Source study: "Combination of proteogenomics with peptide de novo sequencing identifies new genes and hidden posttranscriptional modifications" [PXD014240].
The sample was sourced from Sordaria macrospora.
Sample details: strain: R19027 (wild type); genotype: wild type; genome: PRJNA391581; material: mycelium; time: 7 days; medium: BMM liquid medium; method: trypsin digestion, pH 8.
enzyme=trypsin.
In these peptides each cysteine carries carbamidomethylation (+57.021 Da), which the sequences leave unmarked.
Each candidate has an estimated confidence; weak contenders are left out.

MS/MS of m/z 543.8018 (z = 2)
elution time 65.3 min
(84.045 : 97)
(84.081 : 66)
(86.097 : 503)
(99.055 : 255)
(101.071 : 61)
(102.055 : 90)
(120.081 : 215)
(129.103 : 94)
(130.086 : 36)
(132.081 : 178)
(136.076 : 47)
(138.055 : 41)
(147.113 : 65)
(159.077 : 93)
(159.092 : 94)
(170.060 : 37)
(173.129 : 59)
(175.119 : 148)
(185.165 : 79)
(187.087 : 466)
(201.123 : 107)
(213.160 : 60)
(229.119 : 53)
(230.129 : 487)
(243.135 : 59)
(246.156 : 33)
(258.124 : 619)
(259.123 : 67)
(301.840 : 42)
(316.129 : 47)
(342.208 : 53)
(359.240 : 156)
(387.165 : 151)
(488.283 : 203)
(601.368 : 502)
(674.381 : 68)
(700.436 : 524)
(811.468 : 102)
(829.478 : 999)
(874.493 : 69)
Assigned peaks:
- 84.05: imm E-H2O
- 86.10: imm L/I
- 102.06: imm E
- 159.09: imm W
- 175.12: y_1
- 185.17: internal VL-CO
- 201.12: internal EV-CO
- 213.16: internal VL
- 229.12: internal EV
- 230.13: a_2
- 243.14: internal LE
- 246.16: y_2
- 258.12: b_2
- 316.13: internal WE
- 359.24: y_3
- 387.17: b_3
- 488.28: y_4
- 601.37: y_5
- 700.44: y_6
- 811.47: y_7-H2O
- 829.48: y_7
Sequences that fit:
#1 AWEVLELAR - secure
Theoretical neutral mass: 1085.5869 Da; Precursor mass error: +1.9 ppm; Neutral mass: 1085.589 Da; Residues the ladder does not order: A1-W2